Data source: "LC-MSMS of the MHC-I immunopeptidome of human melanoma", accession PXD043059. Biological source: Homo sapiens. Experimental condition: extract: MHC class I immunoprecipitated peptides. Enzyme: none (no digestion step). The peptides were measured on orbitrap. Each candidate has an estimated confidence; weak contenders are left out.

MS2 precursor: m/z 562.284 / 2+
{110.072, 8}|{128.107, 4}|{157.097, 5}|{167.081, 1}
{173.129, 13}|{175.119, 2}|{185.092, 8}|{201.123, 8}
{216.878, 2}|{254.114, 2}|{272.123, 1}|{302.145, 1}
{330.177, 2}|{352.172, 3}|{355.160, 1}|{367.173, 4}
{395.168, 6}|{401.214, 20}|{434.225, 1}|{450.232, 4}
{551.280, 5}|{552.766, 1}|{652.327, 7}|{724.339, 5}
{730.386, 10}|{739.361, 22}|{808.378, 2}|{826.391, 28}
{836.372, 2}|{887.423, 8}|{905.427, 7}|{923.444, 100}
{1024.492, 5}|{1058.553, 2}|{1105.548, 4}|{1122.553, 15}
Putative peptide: VTPSSTTSSTR [very high]
Elemental formula: C44H78N14O20
Theoretical neutral mass: 1122.5517 Da
Share of listed intensity explained: 69%
Bonds covered: 8 of 10
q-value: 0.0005
From protein: Proteasomal ubiquitin receptor ADRM1 (ADRM1, Q16186)
Species: Homo sapiens
Residues whose order the peaks leave open: S8-T10
Peak annotations:
{110.072, 8} [none]|{128.107, 4} [none]|{157.097, 5} [internal PS-CO]|{167.081, 1} [internal PS-H2O]
{173.129, 13} [a2]|{175.119, 2} [y1]|{185.092, 8} [internal PS]|{201.123, 8} [b2]
{216.878, 2} [none]|{254.114, 2} [internal PSS-H2O]|{272.123, 1} [internal PSS]|{302.145, 1} [none]
{330.177, 2} [none]|{352.172, 3} [none]|{355.160, 1} [none]|{367.173, 4} [none]
{395.168, 6} [none]|{401.214, 20} [none]|{434.225, 1} [none]|{450.232, 4} [y4]
{551.280, 5} [y5]|{552.766, 1} [none]|{652.327, 7} [y6]|{724.339, 5} [none]
{730.386, 10} [none]|{739.361, 22} [y7]|{808.378, 2} [y8-H2O]|{826.391, 28} [y8]
{836.372, 2} [none]|{887.423, 8} [none]|{905.427, 7} [y9-H2O]|{923.444, 100} [y9]
{1024.492, 5} [y10]|{1058.553, 2} [none]|{1105.548, 4} [none]|{1122.553, 15} [none]